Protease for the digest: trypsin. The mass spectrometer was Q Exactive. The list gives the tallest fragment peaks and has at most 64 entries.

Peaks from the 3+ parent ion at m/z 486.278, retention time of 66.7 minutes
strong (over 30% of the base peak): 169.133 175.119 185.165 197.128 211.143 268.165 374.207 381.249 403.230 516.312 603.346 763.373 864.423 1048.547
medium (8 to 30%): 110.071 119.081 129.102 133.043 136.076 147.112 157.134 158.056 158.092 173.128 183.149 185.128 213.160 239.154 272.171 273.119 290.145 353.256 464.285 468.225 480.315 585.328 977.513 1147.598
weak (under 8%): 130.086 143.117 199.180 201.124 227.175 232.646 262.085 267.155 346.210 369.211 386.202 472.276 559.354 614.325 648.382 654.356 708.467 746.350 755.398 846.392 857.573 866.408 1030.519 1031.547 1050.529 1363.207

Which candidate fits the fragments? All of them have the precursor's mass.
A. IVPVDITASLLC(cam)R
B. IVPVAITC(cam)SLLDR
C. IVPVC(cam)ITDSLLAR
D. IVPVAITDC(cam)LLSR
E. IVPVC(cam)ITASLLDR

IVPVAITC(cam)SLLDR (B). Counting the matched b and y ions gives 4 for A, 12 for B, 5 for C, 8 for D and 8 for E.

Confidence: secure, 99%
Ions assigned:
603.35,y5
268.17,int PVA
175.12,y1
169.13,int VP-CO
185.17,a2
403.23,y3
197.13,int VP
864.42,y7
763.37,y6
1048.55,y9
516.31,y4
381.25,int PVAI
213.16,b2
290.15,y2
977.51,y8
133.04,immonium C(cam)
157.13,int AI-CO
585.33,y5-H2O
173.13,int SL-CO
185.13,int AI
480.32,b5
1147.60,y10
158.09,y1-NH3
273.12,y2-NH3
386.20,y3-NH3
1030.52,y9-H2O
227.18,int LL
201.12,int SL
262.09,int TC(cam)
614.33,y11-NH3^2
746.35,y6-NH3
199.18,int LL-CO